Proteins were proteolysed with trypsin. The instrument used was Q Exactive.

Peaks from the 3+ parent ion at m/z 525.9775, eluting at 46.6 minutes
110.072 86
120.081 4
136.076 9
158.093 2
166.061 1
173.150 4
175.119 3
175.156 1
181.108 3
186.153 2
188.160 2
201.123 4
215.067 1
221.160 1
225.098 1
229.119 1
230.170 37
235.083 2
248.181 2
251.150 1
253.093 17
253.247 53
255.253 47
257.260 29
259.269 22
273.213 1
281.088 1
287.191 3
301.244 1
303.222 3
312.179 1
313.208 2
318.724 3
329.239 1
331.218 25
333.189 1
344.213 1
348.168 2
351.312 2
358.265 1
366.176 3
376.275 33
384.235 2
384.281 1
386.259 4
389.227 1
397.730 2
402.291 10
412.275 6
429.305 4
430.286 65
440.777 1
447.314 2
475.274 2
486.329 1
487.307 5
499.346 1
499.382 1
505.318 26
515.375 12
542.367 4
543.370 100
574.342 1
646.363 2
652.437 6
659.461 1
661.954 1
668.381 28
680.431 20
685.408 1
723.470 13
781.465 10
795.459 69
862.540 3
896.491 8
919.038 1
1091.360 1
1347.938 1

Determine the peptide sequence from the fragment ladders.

The neutral mass is 1574.911 Da for the 3+ precursor at m/z 525.9775.

y ions: C-terminus first, starting mass water plus a proton (19.018):
y1 376.275: +357.257 = K(+229.16)
y2 505.318: +129.043 = E
y3 668.381: +163.063 = Y
y4 781.465: +113.084 = L/I
y5 896.491: +115.026 = D
MH+ - last y ion: 679.43 = a stretch that the mass alone does not identify

b ladder from the N-terminus, baseline proton = 1.007:
b1 331.218: +330.211 = T with the terminal +229.16
b2 430.286: +99.068 = V
b3 543.370: +113.084 = L/I
b4 680.431: +137.061 = H
b5 795.459: +115.028 = D

Result: [TMT6plex]-TVLHDLYEK[TMT6plex], 1574.907 Da (calculated). The steps do not tell L from I, so the letters chosen there are not shown by the ladders.

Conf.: 0.99
Ions assigned: b3 at 543.37, imm(H) at 110.07, b5 at 795.46, b2 at 430.29, tag ion at 230.17, y1 at 376.28, y3 at 668.38, y2 at 505.32, b1 at 331.22, b4 at 680.43, int HD at 253.09, a3 at 515.38, y4 at 781.47, a2 at 402.29, imm(Y) at 136.08, y5 at 896.49, b2-H2O at 412.28, a4 at 652.44, y2-H2O at 487.31, int DL-CO at 201.12, a1 at 303.22, int LHD at 366.18, y1-H2O at 358.27, int DL at 229.12, int HD-CO at 225.10, int LH at 251.15, b5-H2O^2 at 389.23